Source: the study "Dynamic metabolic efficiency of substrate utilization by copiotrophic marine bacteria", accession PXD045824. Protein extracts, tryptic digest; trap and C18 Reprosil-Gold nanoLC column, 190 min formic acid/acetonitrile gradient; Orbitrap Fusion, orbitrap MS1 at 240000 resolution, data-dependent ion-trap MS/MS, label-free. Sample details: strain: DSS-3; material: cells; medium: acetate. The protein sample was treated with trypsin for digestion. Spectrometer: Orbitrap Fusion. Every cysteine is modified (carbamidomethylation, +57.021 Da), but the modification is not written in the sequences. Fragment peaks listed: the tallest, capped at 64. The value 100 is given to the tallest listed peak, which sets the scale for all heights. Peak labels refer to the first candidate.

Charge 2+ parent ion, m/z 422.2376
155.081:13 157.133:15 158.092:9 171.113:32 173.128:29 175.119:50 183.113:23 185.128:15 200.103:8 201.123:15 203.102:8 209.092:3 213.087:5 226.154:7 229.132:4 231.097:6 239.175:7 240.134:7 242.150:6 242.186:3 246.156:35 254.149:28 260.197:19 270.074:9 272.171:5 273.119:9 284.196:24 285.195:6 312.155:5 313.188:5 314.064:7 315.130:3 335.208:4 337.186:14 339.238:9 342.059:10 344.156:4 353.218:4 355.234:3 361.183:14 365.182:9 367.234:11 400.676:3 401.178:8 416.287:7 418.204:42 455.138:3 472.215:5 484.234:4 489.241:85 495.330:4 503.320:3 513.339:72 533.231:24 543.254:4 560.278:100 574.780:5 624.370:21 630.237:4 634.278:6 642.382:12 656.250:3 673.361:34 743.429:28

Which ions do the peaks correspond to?
175.12: y(1)
361.18: y(3)
418.20: y(4)
489.24: y(5)
560.28: y(6)
673.36: y(7)
337.19: y(7)++
171.11: b(2)
284.20: b(3)
355.23: b(4)
158.09: y(1)-NH3
273.12: y(2)-NH3
344.16: y(3)-NH3
401.18: y(4)-NH3
472.22: y(5)-NH3
543.25: y(6)-NH3
157.13: internal LA-CO
185.13: internal LA
200.10: internal AAG
313.19: internal LAAG
315.13: internal AGAD

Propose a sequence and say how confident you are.
GLLAAGADR
Conf.: high, 99%
Likely co-fragmented peptide: VTEPGVLK, charge 2, m/z 421.75; its peaks: b(2) 201.12, y(2) 260.20, y(4) 416.29, y(5) 513.34, y(6) 642.38, y(7) 743.43